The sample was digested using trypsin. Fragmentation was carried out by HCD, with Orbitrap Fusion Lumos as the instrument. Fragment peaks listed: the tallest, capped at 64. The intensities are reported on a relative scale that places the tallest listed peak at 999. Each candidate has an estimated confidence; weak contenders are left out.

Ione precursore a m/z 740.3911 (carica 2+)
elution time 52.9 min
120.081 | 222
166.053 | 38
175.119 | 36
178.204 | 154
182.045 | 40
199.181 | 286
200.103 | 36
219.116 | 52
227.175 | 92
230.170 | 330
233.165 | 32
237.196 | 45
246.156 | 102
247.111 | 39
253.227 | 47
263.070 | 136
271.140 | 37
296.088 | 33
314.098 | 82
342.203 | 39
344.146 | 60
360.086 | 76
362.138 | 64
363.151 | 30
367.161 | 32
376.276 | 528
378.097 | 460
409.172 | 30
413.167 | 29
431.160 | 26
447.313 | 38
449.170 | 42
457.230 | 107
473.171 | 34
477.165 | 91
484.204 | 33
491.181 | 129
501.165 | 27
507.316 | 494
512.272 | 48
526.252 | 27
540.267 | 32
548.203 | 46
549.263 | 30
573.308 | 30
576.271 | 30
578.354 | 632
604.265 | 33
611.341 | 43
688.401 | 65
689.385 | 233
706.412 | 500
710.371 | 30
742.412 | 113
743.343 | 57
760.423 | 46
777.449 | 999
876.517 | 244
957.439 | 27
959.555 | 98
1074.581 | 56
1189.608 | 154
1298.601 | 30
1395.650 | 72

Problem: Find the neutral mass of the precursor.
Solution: Evaluating 2 × (m/z − 1.00728) gives 1478.768 Da.

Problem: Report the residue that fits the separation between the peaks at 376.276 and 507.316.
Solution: The spacing of 131.040 matches methionine (M), whose residue mass is 131.040.

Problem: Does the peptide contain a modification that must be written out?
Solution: Yes. To be listed: oxidation on M5 and a TMT 6/10/11-plex tag on K11.

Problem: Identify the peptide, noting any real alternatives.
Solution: LIDDM(ox)VAQAMK(tmt)
Conf.: secure
Could also be: none close

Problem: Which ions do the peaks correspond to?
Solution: 777.449 = y5+; 578.354 = y3+; 376.276 = y1+; 706.412 = y4+; 507.316 = y2+; 378.097 = DDM(ox) internal; 230.170 = tag ion; 199.181 = a2+; 876.517 = y6+; 689.385 = y4-NH3+; 1189.608 = y9-CH4SO+; 263.070 = DM(ox) internal; 491.181 = IDDM(ox) internal; 457.230 = b4+; 959.555 = y7-CH4SO+; 227.175 = b2+; 477.165 = DDM(ox)V internal; 688.401 = y4-H2O+; 362.138 = DM(ox)V internal; 344.146 = IDD internal; 1074.581 = y8-CH4SO+; 219.116 = M(ox)V-CO internal; 760.423 = y5-NH3+; 247.111 = M(ox)V internal; 342.203 = b3+; 271.140 = AQA internal; 200.103 = AQ internal; 604.265 = b5+; 540.267 = b5-CH4SO+; 710.371 = b7-CH4SO+; 576.271 = a5+

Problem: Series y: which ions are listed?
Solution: y1, y2, y3, y4, y5 and y6.

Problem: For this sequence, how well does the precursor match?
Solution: Against the calculated m/z of 740.3911, the error is 0.0 ppm.